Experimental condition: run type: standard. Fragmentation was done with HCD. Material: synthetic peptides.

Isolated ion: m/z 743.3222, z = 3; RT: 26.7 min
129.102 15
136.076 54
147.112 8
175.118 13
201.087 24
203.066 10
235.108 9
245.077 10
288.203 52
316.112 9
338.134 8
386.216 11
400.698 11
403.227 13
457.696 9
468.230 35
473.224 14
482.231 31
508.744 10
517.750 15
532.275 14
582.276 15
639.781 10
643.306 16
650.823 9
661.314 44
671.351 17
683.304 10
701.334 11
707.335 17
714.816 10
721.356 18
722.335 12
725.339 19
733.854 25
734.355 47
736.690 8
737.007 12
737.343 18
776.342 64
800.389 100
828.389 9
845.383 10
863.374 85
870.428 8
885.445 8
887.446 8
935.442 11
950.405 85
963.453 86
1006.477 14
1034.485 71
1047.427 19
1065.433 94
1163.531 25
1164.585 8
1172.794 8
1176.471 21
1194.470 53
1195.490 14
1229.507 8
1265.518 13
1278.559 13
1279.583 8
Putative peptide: ASARIGDEYAEDSSDEEDIR
Assignment confidence: firm
PTMs: none
Calculated mass: 2226.9513 Da
Mass error: -2.9 ppm
Marked peaks:
  136.076 Imm-Y
  175.118 y1
  201.087 AE internal
  203.066 DS internal
  235.108 YA internal
  245.077 DE internal
  288.203 y2
  316.112 AED internal
  386.216 b4
  400.698 b8 2+
  403.227 y3
  473.224 b9-H2O 2+
  482.231 b9 2+
  508.744 b10-H2O 2+
  517.750 b10 2+
  532.275 y4
  582.276 b11 2+
  639.781 b12 2+
  643.306 y5-H2O
  661.314 y5
  671.351 b7
  683.304 b13 2+
  776.342 y6
  800.389 b8
  863.374 y7
  950.405 y8
  963.453 b9
  1034.485 b10
  1047.427 y9-H2O
  1065.433 y9
  1163.531 b11
  1176.471 y10-H2O
  1194.470 y10
  1265.518 y11
  1278.559 b12